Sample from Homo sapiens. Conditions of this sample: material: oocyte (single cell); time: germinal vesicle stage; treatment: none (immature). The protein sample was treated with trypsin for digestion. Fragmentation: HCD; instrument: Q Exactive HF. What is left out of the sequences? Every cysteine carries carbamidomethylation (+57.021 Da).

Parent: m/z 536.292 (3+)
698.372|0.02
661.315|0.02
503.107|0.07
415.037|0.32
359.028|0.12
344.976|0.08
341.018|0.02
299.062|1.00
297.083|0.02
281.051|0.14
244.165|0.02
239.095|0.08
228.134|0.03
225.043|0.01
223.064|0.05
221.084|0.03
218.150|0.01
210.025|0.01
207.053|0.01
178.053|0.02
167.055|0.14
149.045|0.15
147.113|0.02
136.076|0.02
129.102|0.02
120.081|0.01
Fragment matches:
129.102 y1-18
147.113 y1
218.150 y2
228.134 b2
661.315 y7
Peptide call: LNLLQNHLGN[Deamidated]DGVAK [leaning, 65%]
Measured neutral mass: 1605.854 Da